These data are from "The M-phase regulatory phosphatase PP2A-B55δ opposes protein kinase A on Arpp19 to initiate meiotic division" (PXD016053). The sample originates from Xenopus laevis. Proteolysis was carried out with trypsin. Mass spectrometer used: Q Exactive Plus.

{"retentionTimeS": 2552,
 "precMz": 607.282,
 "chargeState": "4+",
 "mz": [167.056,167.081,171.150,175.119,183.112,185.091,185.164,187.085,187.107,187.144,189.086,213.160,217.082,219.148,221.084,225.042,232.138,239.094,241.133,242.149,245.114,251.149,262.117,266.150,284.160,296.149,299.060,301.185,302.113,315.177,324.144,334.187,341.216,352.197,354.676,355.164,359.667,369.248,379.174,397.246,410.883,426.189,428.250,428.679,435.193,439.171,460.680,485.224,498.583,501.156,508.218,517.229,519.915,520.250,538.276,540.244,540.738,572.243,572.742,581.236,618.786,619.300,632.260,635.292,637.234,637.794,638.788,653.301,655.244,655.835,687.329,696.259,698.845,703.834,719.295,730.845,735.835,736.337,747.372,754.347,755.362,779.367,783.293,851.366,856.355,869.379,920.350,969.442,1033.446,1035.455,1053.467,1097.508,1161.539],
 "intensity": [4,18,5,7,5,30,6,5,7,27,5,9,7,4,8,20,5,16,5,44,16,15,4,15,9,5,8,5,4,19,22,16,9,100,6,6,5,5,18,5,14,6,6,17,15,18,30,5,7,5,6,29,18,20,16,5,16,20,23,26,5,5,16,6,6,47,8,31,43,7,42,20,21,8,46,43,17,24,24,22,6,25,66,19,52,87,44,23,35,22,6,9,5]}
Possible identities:
1. TLHWDTDPSVLQLHSDSDM[+15.9949]GR | 99%
Matched intensity: 83%; Cleavages seen: 16 of 20; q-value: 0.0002; Residues whose order the peaks leave open: T1-H3, L11-Q12, S17-D18
Annotation: 167.081 int(PS-H2O); 175.119 y1; 185.091 int(PS); 185.164 int(VL-CO); 187.107 int(SV); 187.144 a2; 189.086 int(DT-CO); 213.160 int(VL); 217.082 int(DT); 232.138 y2; 239.094 y4-NH3++; 242.149 int(LQ); 251.149 int(LH); 266.150 int(PSV-H2O); 284.160 int(PSV); 296.149 int(HW-CO); 302.113 int(WD); 315.177 y3-CH4SO; 324.144 int(HW); 334.187 b3-H2O; 341.216 int(VLQ); 352.197 b3; 379.174 y3; 397.246 int(PSVL); 426.189 b7-H2O++; 428.250 int(SVLQ); 428.679 y8-CH4SO++; 435.193 b7++; 439.171 int(HWD); 460.680 y8++; 485.224 y9-CH4SO++; 508.218 y9-H2O++; 517.229 y9++; 519.915 y14+++; 520.250 y14+++ isotope; 538.276 b4; 572.243 y10-H2O++; 572.742 y10-NH3++; 581.236 y5; 632.260 y6-CH4SO; 635.292 b5-H2O; 637.794 y11++; 653.301 b5; 687.329 y12++; 696.259 y6; 698.845 y13-CH4SO++; 719.295 y7-CH4SO; 730.845 y13++; 736.337 b6-H2O; 747.372 y14-CH4SO++; 754.347 b6; 779.367 y14++; 783.293 y7; 851.366 b7-H2O; 856.355 y8-CH4SO; 869.379 b7; 920.350 y8; 969.442 y9-CH4SO; 1033.446 y9; 1035.455 b9-H2O; 1053.467 b9